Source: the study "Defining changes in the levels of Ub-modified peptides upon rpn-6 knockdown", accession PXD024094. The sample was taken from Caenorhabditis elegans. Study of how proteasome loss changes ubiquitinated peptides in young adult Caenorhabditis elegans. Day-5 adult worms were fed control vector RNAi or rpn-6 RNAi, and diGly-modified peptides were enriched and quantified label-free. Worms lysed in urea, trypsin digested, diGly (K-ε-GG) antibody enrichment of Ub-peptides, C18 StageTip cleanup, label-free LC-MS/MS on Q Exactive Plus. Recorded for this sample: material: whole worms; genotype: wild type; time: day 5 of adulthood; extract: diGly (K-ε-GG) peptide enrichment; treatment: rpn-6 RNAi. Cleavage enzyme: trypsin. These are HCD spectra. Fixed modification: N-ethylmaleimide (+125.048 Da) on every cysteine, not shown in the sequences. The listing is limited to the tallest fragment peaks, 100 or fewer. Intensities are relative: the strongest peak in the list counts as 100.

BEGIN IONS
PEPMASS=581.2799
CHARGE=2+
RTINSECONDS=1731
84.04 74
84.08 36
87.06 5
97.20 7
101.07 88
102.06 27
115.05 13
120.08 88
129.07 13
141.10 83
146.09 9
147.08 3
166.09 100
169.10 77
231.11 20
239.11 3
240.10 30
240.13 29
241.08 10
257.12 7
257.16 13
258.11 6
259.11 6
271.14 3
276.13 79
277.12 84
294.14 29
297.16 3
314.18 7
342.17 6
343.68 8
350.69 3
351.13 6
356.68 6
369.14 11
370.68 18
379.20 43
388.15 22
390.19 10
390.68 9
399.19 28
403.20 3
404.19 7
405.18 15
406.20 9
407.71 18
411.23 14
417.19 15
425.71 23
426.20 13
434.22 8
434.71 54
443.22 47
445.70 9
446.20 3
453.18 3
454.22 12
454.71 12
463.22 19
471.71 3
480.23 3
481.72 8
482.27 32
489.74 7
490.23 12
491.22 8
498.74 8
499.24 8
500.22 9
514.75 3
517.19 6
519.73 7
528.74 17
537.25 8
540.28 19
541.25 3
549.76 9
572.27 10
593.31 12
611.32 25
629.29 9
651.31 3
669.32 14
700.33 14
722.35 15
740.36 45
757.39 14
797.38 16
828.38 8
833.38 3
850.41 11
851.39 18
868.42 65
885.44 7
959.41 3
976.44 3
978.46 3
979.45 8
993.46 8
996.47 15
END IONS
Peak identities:
m/z 84.04: imm(E-H2O)
m/z 101.07: imm(Q)
m/z 102.06: imm(E)
m/z 120.08: imm(F)
m/z 141.10: a2
m/z 166.09: y1
m/z 169.10: b2
m/z 240.10: EQ-H2O internal
m/z 240.13: b3
m/z 257.12: QQ internal
m/z 258.11: EQ internal
m/z 276.13: y2-H2O
m/z 277.12: y2-NH3
m/z 294.14: y2
m/z 297.16: b5-H2O++
m/z 314.18: AK(gg) internal
m/z 370.68: b6++
m/z 404.19: y3-H2O
m/z 405.18: y3-NH3
m/z 411.23: PAK(gg) internal
m/z 425.71: b7-H2O++
m/z 426.20: b7-NH3++
m/z 434.71: b7++
m/z 443.22: AK(gg)E internal
m/z 482.27: b4
m/z 489.74: b8-H2O++
m/z 490.23: b8-NH3++
m/z 498.74: b8++
m/z 499.24: b8++ isotope
m/z 537.25: y8-NH3++
m/z 540.28: PAK(gg)E internal
m/z 572.27: precursor-H2O++
m/z 593.31: b5-H2O
m/z 611.32: b5
m/z 629.29: K(gg)EEQ internal
m/z 669.32: PAK(gg)EE internal
m/z 722.35: b6-H2O
m/z 740.36: b6
m/z 797.38: PAK(gg)EEQ internal
m/z 850.41: b7-H2O
m/z 851.39: b7-NH3
m/z 868.42: b7
m/z 976.44: y7-NH3
m/z 978.46: b8-H2O
m/z 979.45: b8-NH3
m/z 993.46: y7
m/z 996.47: b8
Proposed sequence: APAK(gg)EEQQF, probability 95%
Formula: C50H76N14O18
Intensity explained: 72%
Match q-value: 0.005
Protein match: Lysosome-Related Organelle protein (lro-1, Q23179)
Cleavage: one end was not made by the enzyme
Residues whose order the peaks leave open: A1-P2